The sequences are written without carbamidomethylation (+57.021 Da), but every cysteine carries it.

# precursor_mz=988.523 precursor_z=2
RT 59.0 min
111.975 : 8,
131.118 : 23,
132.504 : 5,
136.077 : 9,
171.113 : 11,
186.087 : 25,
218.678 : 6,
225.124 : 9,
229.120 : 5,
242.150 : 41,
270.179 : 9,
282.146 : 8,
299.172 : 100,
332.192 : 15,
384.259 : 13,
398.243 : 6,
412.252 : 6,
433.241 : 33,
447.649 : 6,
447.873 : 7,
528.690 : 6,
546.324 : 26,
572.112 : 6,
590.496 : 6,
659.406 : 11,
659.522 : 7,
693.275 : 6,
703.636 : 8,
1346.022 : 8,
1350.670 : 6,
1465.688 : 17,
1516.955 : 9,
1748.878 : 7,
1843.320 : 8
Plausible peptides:
1) IQGLVDLDENGYILTNAK - secure
Elemental formula: C87H142N22O30
Theoretical neutral mass: 1975.0262 Da
Source protein: Thioredoxin reductase (trxB, S6A3N3)
Stretches of unproven order: I1-Q2, V5-D6, L7-Y12, N16-K18
Fragment matches: b3 = 299.172 | b2 = 242.150 | y4 = 433.241 | y5 = 546.324 | internal-QG = 186.087 | y3 = 332.192 | a4 = 384.259 | internal-GL = 171.113 | y6 = 659.406 | b2-NH3 = 225.124 | Y immonium = 136.077 | internal-GLV = 270.179 | b3-NH3 = 282.146 | y12 = 1350.670 | b4 = 412.252 | internal-DL = 229.120

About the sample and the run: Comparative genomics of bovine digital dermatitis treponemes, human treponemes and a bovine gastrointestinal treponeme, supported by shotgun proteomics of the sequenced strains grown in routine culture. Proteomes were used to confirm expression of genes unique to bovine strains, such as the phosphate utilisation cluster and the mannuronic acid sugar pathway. Peptides were produced with trypsin as the protease. Analysis was carried out on Q Exactive.